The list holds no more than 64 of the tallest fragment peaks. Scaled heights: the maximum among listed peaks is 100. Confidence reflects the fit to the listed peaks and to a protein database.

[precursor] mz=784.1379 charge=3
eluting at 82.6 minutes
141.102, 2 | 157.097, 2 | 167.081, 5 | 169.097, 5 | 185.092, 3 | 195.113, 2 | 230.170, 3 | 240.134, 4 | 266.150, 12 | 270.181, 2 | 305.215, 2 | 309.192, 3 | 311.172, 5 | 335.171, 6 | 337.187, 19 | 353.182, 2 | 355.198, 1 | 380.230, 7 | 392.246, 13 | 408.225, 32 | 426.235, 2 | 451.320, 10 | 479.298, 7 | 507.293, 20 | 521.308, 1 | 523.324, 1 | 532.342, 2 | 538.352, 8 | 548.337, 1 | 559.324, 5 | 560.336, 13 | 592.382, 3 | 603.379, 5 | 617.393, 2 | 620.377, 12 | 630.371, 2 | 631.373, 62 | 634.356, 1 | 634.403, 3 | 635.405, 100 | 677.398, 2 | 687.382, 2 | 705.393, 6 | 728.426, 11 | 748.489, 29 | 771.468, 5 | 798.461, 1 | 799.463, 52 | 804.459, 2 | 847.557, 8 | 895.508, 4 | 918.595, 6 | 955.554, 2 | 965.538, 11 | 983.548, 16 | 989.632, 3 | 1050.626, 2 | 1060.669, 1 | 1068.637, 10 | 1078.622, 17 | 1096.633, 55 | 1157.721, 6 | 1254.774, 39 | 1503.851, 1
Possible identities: {"(tmtpro)-SPAAPAPSLPPAAAVLPSK(tmtpro)": "99%"}
Formula: C96[13C]14H182N22[15N]4O29
Monoisotopic mass: 2349.3917 Da
Precursor error: +0.1 ppm
Intensity explained: 88%
Cleavages seen: 16 of 18
Precursor neutral mass: 2349.392 Da
Fragment annotation: internal-PA-CO (141.102); internal-PS-CO (157.097); internal-PS-H2O (167.081); internal-PA (169.097); internal-PS (185.092); internal-PP (195.113); internal-PAA (240.134); internal-PAP (266.150); intact tag (305.215); internal-AAPA (311.172); internal-PAAP (337.187); internal-PAPS (353.182); b1 (392.246); internal-PAAPA (408.225); y1 (451.320); internal-PPAAAV (507.293); internal-PAAAVL (523.324); a3 (532.342); y2 (538.352); b3 (560.336); a4 (603.379); y3-H2O (617.393); b4 (631.373); y3 (635.405); b5 (728.426); y4 (748.489); a6 (771.468); b6 (799.463); y5 (847.557); y6 (918.595); a8 (955.554); b8-H2O (965.538); b8 (983.548); y7 (989.632); y8 (1060.669); a9 (1068.637); b9-H2O (1078.622); b9 (1096.633); y9 (1157.721); y10 (1254.774); b14 (1503.851)

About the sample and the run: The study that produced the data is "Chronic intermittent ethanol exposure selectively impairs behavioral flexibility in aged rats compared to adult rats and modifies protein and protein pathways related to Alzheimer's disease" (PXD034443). This sample is of Rattus norvegicus origin. The sample: material: hippocampus; time: young adult (8 weeks old at start); tmt mix: ethanol gavage and water gavage rats; fraction: 12. The protease here was trypsin. Mass spectrometer used: Q Exactive HF.